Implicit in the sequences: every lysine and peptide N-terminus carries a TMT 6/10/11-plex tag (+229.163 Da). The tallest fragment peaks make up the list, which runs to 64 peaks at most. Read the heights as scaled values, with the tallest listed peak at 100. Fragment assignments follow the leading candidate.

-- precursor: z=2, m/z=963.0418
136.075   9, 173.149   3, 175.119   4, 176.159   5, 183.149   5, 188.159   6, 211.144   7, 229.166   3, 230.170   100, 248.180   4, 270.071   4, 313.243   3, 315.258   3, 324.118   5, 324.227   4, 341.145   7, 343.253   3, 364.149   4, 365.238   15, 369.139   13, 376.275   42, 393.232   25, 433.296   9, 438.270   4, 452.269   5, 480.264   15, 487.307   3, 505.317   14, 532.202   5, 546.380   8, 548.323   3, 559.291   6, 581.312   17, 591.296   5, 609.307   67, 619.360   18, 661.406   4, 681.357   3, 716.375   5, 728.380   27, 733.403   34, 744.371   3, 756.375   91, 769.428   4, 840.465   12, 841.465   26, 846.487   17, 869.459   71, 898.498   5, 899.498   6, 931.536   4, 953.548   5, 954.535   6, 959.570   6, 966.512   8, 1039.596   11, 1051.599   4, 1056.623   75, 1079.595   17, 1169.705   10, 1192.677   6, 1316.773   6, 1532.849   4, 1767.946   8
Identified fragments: 376.275: y1 | 505.317: y2 | 619.360: y3 | 733.403: y4 | 846.487: y5 | 959.570: y6 | 1056.623: y7 | 1169.705: y8 | 1316.773: y9 | 1532.849: y11 | 393.232: b1 | 480.264: b2 | 609.307: b3 | 756.375: b4 | 869.459: b5 | 966.512: b6 | 1079.595: b7 | 1192.677: b8 | 487.307: y2-H2O | 716.375: y4-NH3 | 1039.596: y7-NH3 | 591.296: b3-H2O | 365.238: a1 | 452.269: a2 | 581.312: a3 | 728.380: a4 | 841.465: a5 | 1051.599: a7 | 954.535: p-NH3²⁺ | 183.149: LP-CO internal | 211.144: LP internal | 324.227: LPL internal | 364.149: SEF internal | 438.270: PLIN internal | 681.357: PLINNE internal | 136.075: Imm-Y | 230.170: cleaved tag
Top hit: YSEFLPLINNEK
Posterior probability: 0.99
Theoretical neutral mass: 1924.0712 Da
Error: -1.1 ppm
Intensity explained: 84%
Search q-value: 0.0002
From protein: Lysosomal thioesterase PPT2 homolog (Ppt2, Q9VKH6)
Protein positions: 177-188
Taxon: Drosophila melanogaster
Observed mass: 1924.069 Da

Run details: This sample is of Drosophila melanogaster origin. The enzyme used for digestion was trypsin. The instrument was Orbitrap Fusion, and the fragmentation method was HCD.